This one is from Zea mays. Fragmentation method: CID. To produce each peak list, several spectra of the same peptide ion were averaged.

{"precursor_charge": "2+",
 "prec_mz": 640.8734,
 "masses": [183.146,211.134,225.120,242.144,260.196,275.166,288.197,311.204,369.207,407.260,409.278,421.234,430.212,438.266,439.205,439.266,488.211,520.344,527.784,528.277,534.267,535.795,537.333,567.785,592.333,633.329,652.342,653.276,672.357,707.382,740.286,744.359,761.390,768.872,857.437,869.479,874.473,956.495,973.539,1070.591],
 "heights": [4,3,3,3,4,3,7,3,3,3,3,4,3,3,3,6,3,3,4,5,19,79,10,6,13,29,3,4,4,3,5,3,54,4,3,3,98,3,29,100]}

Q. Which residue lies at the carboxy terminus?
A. Arginine, R.

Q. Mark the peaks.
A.
183.146: a2
242.144: internal-LQ
288.197: y2
407.260: b4
438.266: internal-PVLQ
520.344: b5
534.267: y4
535.795: y9²⁺
537.333: internal-PVLQV
633.329: y5
744.359: y6-NH3
761.390: y6
857.437: y7-NH3
874.473: y7
973.539: y8
1070.591: y9

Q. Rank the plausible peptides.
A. PIPVLQVDMLR
Confidence: 0.99

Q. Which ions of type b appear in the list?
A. b4 and b5.

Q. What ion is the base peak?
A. You are looking at y9 at m/z 1070.591, which corresponds to the last 9 residues (PVLQVDMLR), charge 1+.